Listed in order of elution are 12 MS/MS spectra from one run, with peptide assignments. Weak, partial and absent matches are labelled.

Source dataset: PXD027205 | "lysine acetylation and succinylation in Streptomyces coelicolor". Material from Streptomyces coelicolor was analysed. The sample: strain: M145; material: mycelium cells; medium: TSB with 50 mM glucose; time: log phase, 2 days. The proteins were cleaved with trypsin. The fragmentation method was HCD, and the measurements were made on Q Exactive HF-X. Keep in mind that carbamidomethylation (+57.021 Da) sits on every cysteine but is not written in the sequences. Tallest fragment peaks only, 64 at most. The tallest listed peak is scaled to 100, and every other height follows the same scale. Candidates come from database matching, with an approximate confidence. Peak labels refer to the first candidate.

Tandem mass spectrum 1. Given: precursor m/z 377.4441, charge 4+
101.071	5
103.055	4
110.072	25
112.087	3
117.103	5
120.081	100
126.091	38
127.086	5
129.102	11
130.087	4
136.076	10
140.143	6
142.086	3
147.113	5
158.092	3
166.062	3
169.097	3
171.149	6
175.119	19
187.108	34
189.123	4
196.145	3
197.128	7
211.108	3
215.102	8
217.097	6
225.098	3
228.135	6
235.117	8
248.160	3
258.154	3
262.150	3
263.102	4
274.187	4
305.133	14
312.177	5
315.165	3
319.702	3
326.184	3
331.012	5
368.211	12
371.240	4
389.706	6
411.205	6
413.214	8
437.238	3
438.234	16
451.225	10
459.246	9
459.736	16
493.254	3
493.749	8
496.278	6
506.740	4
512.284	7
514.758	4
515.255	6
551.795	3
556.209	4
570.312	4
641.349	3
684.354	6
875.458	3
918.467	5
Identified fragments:
mz,ion
175.119,y(1)+ +R
262.150,y(2)+ +S
570.312,y(4)+ +HK(carb)
684.354,y(5)+ +N
411.205,y(6)++ +H
918.467,y(7)+ +P
459.736,y(7)++
263.102,b(2)+ +FD
158.092,y(1)-NH3+
451.225,y(7)-NH3++
514.758,y(8)-H2O++
515.255,y(8)-NH3++
101.071,imm. Q
110.072,imm. H
112.087,imm. R-NH3
120.081,imm. F
Best hit: FDVVQPHNHK(carb)SR
Estimated probability: 85%
Calculated monoisotopic mass: 1505.7488 Da
Bonds covered: 7 of 11
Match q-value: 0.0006
Species: Streptomyces coelicolor
Residues the ladder does not order: F1-D2, V3-Q5, H9-K10

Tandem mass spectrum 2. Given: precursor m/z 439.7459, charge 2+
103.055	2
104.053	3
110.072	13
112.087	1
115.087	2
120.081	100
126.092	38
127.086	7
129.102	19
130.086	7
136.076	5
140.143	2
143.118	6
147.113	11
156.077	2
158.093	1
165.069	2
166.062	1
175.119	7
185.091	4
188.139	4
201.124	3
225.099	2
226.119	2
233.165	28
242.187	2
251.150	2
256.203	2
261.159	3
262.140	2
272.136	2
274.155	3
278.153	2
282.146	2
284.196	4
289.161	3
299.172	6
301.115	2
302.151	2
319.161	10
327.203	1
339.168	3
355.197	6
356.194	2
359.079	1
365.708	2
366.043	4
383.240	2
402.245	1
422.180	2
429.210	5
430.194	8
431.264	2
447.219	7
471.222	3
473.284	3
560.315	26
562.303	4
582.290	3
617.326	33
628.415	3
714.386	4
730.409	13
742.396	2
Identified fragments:
mz,ion
147.113,y(1)+ +K
262.140,y(2)+ +D
319.161,y(3)+ +G
447.219,y(4)+ +Q
617.326,y(5)+ +K(ac)
730.409,y(6)+ +L
365.708,y(6)++
261.159,b(2)+ +FL
431.264,b(3)+ +K(ac)
129.102,y(1)-H2O+
130.086,y(1)-NH3+
429.210,y(4)-H2O+
430.194,y(4)-NH3+
233.165,a(2)+
256.203,int(LK(ac)-CO)
284.196,int(LK(ac))
299.172,int(K(ac)Q)
301.115,int(QGD)
356.194,int(K(ac)QG)
471.222,int(K(ac)QGD)
120.081,imm. F
126.092,imm. K(ac)-NH3
143.118,imm. K(ac)
Best hit: FLK(ac)QGDK selected as M+1
Estimated probability: 99%
Calculated monoisotopic mass: 876.4705 Da
Bonds covered: 6 of 6
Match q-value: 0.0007
Species: Streptomyces coelicolor
Residues the ladder does not order: none

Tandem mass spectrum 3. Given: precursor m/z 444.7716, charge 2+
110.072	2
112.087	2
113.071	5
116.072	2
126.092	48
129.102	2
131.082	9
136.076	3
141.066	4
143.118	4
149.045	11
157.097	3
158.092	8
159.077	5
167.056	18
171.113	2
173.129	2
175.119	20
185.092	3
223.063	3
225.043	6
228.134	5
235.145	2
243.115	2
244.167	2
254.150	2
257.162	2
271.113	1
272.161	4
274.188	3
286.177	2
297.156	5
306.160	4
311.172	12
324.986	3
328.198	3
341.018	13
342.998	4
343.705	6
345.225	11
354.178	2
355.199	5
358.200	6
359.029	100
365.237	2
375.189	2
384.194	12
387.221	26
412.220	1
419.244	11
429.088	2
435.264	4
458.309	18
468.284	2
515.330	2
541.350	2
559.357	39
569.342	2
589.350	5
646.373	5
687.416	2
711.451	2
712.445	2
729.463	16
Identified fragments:
mz,ion
175.119,y(1)+ +R
274.188,y(2)+ +V
345.225,y(3)+ +A
458.309,y(4)+ +L
559.357,y(5)+ +T
729.463,y(6)+ +K(ac)
365.237,y(6)++
159.077,b(2)+ +GT
272.161,b(5)++ +K(ac)TL
158.092,y(1)-NH3+
257.162,y(2)-NH3+
328.198,y(3)-NH3+
541.350,y(5)-H2O+
711.451,y(6)-H2O+
141.066,b(2)-H2O+
311.172,b(3)-H2O+
412.220,b(4)-H2O+
131.082,a(2)+
435.264,precursor-H2O++
286.177,int(TLA)
112.087,imm. R-NH3
126.092,imm. K(ac)-NH3
143.118,imm. K(ac)
Best hit: GTK(ac)TLAVR selected as M+1
Estimated probability: 99%
Calculated monoisotopic mass: 886.5236 Da
Bonds covered: 6 of 7
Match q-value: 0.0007
Species: Streptomyces coelicolor
Residues the ladder does not order: G1-T2

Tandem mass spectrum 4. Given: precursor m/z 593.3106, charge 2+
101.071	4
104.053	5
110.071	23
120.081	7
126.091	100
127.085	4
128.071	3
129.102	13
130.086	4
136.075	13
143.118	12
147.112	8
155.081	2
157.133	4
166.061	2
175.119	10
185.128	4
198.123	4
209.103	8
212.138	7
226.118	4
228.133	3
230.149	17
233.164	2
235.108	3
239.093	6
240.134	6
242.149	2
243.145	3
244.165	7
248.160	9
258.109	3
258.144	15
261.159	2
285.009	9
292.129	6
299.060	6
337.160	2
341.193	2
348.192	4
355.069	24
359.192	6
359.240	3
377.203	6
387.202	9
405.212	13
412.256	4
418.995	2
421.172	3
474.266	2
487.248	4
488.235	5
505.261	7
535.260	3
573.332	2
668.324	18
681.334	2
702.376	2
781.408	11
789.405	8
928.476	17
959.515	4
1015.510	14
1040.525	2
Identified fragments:
mz,ion
147.112,y(1)+ +K
248.160,y(2)+ +T
377.203,y(3)+ +E
505.261,y(4)+ +Q
668.324,y(5)+ +Y
781.408,y(6)+ +L
928.476,y(7)+ +F
1015.510,y(8)+ +S
258.144,b(2)+ +K(ac)S
405.212,b(3)+ +F
129.102,y(1)-H2O+
130.086,y(1)-NH3+
359.192,y(3)-H2O+
487.248,y(4)-H2O+
488.235,y(4)-NH3+
240.134,b(2)-H2O+
387.202,b(3)-H2O+
143.118,a(1)+
230.149,a(2)+
348.192,int(SFL)
421.172,int(YQE)
101.071,imm. Q
120.081,imm. F
126.091,imm. K(ac)-NH3
136.075,imm. Y
Best hit: K(ac)SFLYQETK
Estimated probability: 99%
Calculated monoisotopic mass: 1184.6077 Da
Bonds covered: 8 of 8
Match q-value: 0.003
Species: Streptomyces coelicolor
Residues the ladder does not order: none

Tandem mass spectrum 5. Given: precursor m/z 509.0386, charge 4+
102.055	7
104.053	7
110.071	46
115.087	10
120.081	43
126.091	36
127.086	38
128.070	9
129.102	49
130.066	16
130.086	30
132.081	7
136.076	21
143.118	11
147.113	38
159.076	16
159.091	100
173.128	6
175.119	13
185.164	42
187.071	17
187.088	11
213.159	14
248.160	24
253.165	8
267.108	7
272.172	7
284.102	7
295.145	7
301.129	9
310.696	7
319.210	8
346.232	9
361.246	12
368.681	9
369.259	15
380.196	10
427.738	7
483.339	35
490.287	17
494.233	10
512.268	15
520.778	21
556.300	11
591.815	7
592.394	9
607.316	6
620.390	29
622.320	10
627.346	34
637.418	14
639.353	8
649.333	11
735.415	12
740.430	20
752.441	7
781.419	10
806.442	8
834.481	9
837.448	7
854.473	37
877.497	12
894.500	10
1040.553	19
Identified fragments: nothing assigned
Best hit: none found

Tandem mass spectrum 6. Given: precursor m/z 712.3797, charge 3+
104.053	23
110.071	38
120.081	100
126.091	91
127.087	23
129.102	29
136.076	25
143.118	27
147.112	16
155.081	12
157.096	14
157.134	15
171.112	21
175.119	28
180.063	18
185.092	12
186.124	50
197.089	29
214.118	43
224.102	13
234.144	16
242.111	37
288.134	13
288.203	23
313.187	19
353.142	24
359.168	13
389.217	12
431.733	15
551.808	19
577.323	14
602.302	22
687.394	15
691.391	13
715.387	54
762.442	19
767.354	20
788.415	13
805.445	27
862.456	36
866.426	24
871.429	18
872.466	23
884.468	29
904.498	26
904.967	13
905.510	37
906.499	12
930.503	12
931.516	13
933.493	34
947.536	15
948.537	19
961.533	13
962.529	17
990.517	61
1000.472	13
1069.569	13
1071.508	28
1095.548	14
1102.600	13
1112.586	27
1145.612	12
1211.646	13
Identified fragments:
mz,ion
147.112,y(1)+ +K
234.144,y(2)+ +S
577.323,y(5)+ +TEL
805.445,y(7)+ +GK(carb)
904.498,y(8)+ +V
961.533,y(9)+ +G
1145.612,y(11)+ +PS
884.468,y(17)++
602.302,b(6)+
715.387,b(7)+ +I
862.456,b(8)+ +F
431.733,b(8)++
933.493,b(9)+ +A
990.517,b(10)+ +G
129.102,y(1)-H2O+
788.415,y(7)-NH3+
1069.569,b(11)-H2O+
687.394,a(7)+
214.118,int(GVG)
224.102,int(GPS-H2O)
242.111,int(GPS)
389.217,int(IFAG)
120.081,imm. F
Best hit: RPGGSFIFAGPSGVGK(carb)TELSK
Estimated probability: 85%
Calculated monoisotopic mass: 2134.1171 Da
Bonds covered: 12 of 20
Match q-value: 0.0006
Species: Streptomyces coelicolor
Residues the ladder does not order: R1-G4, S5-F6, P11-S12, G15-K16, T17-L19

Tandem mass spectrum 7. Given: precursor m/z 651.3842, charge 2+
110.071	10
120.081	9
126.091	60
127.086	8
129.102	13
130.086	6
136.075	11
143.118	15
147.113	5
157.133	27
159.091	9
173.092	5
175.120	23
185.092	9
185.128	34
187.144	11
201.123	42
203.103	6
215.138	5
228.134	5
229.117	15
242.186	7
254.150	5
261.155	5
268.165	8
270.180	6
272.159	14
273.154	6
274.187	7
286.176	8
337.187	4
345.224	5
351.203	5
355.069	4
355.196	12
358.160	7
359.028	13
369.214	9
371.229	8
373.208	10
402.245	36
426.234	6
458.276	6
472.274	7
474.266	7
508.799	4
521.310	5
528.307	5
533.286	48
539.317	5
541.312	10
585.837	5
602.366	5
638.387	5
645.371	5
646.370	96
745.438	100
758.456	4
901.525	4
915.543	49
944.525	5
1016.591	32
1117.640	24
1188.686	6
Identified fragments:
mz,ion
175.120,y(1)+ +R
274.187,y(2)+ +V
345.224,y(3)+ +A
402.245,y(4)+ +G
533.286,y(5)+ +M
646.370,y(6)+ +L
745.438,y(7)+ +V
915.543,y(8)+ +K(ac)
458.276,y(8)++
1016.591,y(9)+ +T
508.799,y(9)++
1117.640,y(10)+ +T
1188.686,y(11)+ +A
185.128,b(2)+ +LA
286.176,b(3)+ +T
585.837,y(11)-H2O++
268.165,b(3)-H2O+
369.214,b(4)-H2O+
539.317,b(5)-H2O+
638.387,b(6)-H2O+
157.133,a(2)+
173.092,int(AT)
185.092,int(TT-H2O)
203.103,int(TT)
228.134,int(GAV)
242.186,int(K(ac)V-CO)
254.150,int(TK(ac)-H2O)
270.180,int(K(ac)V)
272.159,int(TK(ac))
355.196,int(TTK(ac)-H2O)
371.229,int(TK(ac)V)
373.208,int(TTK(ac))
472.274,int(TTK(ac)V)
126.091,imm. K(ac)-NH3
143.118,imm. K(ac)
Best hit: LATTK(ac)VLMGAVR
Estimated probability: 99%
Calculated monoisotopic mass: 1300.7537 Da
Bonds covered: 11 of 11
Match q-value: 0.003
Species: Streptomyces coelicolor
Residues the ladder does not order: none

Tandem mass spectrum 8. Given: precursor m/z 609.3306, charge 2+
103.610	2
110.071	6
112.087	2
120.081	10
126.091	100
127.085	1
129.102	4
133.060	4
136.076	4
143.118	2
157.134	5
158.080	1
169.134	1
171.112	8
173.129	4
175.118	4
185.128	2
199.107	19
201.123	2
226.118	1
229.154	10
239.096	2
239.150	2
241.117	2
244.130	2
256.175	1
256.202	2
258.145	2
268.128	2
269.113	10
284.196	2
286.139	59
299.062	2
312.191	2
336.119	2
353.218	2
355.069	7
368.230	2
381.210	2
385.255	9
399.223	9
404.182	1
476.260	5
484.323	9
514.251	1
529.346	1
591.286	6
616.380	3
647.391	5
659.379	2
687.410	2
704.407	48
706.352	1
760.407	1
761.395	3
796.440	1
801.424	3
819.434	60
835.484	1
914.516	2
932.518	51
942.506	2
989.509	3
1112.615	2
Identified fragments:
mz,ion
229.154,y(2)+ +PL
385.255,y(3)+ +R
484.323,y(4)+ +V
647.391,y(5)+ +Y
704.407,y(6)+ +G
819.434,y(7)+ +D
932.518,y(8)+ +L
286.139,b(2)+ +DK(ac)
399.223,b(3)+ +L
514.251,b(4)+ +D
989.509,b(8)+
368.230,y(3)-NH3+
801.424,y(7)-H2O+
914.516,y(8)-H2O+
268.128,b(2)-H2O+
269.113,b(2)-NH3+
381.210,b(3)-H2O+
258.145,a(2)+
256.175,int(VR)
256.202,int(K(ac)L-CO)
284.196,int(K(ac)L)
336.119,int(DGY)
476.260,int(GYVR)
112.087,imm. R-NH3
126.091,imm. K(ac)-NH3
136.076,imm. Y
143.118,imm. K(ac)
Best hit: DK(ac)LDGYVRPL
Estimated probability: 99%
Calculated monoisotopic mass: 1216.6452 Da
Bonds covered: 7 of 9
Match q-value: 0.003
Species: Streptomyces coelicolor
Residues the ladder does not order: D1-K2, P9-L10

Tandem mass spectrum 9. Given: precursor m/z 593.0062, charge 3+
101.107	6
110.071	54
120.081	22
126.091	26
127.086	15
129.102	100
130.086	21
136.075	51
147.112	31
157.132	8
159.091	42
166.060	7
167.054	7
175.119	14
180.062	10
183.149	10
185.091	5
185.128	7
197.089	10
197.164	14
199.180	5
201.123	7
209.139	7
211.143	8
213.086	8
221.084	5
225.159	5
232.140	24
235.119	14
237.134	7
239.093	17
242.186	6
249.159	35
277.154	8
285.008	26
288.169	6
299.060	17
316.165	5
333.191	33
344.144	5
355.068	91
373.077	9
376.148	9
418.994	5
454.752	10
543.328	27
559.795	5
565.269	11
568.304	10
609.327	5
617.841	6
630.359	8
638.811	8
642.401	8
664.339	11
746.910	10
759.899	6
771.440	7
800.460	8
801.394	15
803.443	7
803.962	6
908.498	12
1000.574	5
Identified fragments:
mz,ion
147.112,y(1)+ +K
333.191,y(2)+ +W
543.328,y(4)+ +PI
642.401,y(5)+ +V
771.440,y(6)+ +E
908.498,y(7)+ +H
454.752,y(7)++
746.910,y(12)++
803.443,y(13)++ +L
568.304,b(9)++
617.841,b(10)++ +V
129.102,y(1)-H2O+
130.086,y(1)-NH3+
316.165,y(2)-NH3+
559.795,b(9)-NH3++
609.327,b(10)-NH3++
344.144,int(IDD)
101.107,imm. K
110.071,imm. H
159.091,imm. W
Best hit: K(carb)LIDDLKHEVPIWK
Estimated probability: 45%
Also possible: KLIDDLK(carb)HEVPIWK, 40%
Same sequence; the site is what is uncertain.
Species: Streptomyces coelicolor

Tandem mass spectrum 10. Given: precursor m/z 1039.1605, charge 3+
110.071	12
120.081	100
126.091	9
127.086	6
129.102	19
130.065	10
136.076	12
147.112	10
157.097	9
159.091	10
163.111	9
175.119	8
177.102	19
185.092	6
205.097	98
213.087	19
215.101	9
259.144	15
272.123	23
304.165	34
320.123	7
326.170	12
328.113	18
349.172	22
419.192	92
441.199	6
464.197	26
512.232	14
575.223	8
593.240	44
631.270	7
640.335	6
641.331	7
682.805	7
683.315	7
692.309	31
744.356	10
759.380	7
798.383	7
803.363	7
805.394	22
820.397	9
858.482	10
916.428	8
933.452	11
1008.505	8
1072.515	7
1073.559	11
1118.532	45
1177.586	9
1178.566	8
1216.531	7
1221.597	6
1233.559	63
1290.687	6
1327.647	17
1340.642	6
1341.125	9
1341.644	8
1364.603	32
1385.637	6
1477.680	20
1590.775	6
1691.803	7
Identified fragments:
mz,ion
147.112,y(1)+ +K
349.172,y(3)+ +SD
464.197,y(4)+ +D
593.240,y(5)+ +E
692.309,y(6)+ +V
805.394,y(7)+ +L
933.452,y(8)+ +Q
1118.532,y(10)+ +GQ
1233.559,y(11)+ +N(deam)
1364.603,y(12)+ +M
682.805,y(12)++
1477.680,y(13)+ +L
1590.775,y(14)+ +I
1691.803,y(15)+ +T
205.097,b(2)+ +FG
304.165,b(3)+ +V
419.192,b(4)+ +D
631.270,b(6)+ +PD
744.356,b(7)+ +I
129.102,y(1)-H2O+
575.223,y(5)-H2O+
916.428,y(8)-NH3+
1216.531,y(11)-NH3+
177.102,a(2)+
157.097,int(GV)
185.092,int(DP-CO)
213.087,int(DP)
215.101,int(VD)
272.123,int(GVD)
326.170,int(PDI)
328.113,int(DPD)
441.199,int(DPDI)
512.232,int(PDIAD)
110.071,imm. H
120.081,imm. F
126.091,imm. K(ac)-NH3
159.091,imm. W
Best hit: FGVDPDIADK(ac)HWTILMN(deam)GQQLVEDSDK selected as M+1
Estimated probability: 90%
Calculated monoisotopic mass: 3113.4652 Da
Bonds covered: 18 of 26
Species: Streptomyces coelicolor
Residues the ladder does not order: F1-G2, P5-D6, A8-W12, G18-Q19, S25-D26

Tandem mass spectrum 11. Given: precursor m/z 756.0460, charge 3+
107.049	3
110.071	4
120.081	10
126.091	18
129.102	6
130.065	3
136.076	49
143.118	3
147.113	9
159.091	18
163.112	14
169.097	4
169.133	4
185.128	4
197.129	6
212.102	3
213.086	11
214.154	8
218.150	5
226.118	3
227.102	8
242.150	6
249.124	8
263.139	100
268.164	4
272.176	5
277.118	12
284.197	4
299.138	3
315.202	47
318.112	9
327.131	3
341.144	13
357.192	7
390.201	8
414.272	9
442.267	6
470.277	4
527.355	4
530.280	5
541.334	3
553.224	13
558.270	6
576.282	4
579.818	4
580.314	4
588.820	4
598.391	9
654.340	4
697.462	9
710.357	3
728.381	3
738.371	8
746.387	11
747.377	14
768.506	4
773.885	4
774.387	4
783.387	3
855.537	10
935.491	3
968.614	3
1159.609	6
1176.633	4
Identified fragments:
mz,ion
263.139,y(2)+ +PF
242.150,b(2)+ +QI
1176.633,b(10)+
588.820,b(10)++
654.340,b(11)++ +M
747.377,b(13)++ +EG
530.280,b(9)-H2O++
1159.609,b(10)-NH3+
579.818,b(10)-H2O++
580.314,b(10)-NH3++
710.357,b(12)-NH3++
738.371,b(13)-H2O++
773.885,b(14)-H2O++
774.387,b(14)-NH3++
214.154,a(2)+
185.128,int(IA)
299.138,int(YY-CO)
318.112,int(MEG)
327.131,int(YY)
110.071,imm. H
120.081,imm. F
126.091,imm. K(ac)-NH3
136.076,imm. Y
143.118,imm. K(ac)
Best hit: QIATEINHK(ac)VMEGAYYLPF
Estimated probability: 60%

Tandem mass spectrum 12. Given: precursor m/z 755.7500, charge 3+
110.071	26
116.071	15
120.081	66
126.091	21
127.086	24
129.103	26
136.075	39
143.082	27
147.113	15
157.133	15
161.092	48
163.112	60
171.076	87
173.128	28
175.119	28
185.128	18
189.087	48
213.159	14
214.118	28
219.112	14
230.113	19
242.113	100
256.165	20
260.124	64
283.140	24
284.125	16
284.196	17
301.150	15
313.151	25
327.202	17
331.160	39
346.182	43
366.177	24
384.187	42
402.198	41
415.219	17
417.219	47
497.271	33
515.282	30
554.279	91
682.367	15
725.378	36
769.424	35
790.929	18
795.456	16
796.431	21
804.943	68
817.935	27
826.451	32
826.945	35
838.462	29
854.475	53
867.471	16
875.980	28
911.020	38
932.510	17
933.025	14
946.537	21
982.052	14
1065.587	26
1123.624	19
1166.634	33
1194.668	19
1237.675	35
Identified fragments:
mz,ion
175.119,y(1)+ +R
346.182,y(4)+ +GGG
417.219,y(5)+ +A
554.279,y(6)+ +H
725.378,y(7)+ +K(carb)
838.462,y(8)+ +L
1065.587,y(10)+ +NL
1166.634,y(11)+ +T
1237.675,y(12)+ +A
790.929,y(15)++ +TEL
826.451,y(16)++ +A
875.980,y(17)++ +V
189.087,b(2)+ +TS
260.124,b(3)+ +A
331.160,b(4)+ +A
402.198,b(5)+ +A
515.282,b(6)+ +L
817.935,y(16)-NH3++
867.471,y(17)-NH3++
171.076,b(2)-H2O+
242.113,b(3)-H2O+
313.151,b(4)-H2O+
384.187,b(5)-H2O+
497.271,b(6)-H2O+
161.092,a(2)+
143.082,int(AA)
157.133,int(AL-CO)
185.128,int(AL)
213.159,int(LV)
214.118,int(AAA)
230.113,int(SAA)
256.165,int(AAL)
284.196,int(ALV)
301.150,int(SAAA)
327.202,int(AAAL)
415.219,int(ATEL)
110.071,imm. H
Best hit: TSAAALVATELATNLLK(carb)HAGGGR
Estimated probability: 90%
Calculated monoisotopic mass: 2264.2237 Da
Bonds covered: 16 of 22
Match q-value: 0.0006
Species: Streptomyces coelicolor
Residues the ladder does not order: T1-S2, T9-L11, N14-L15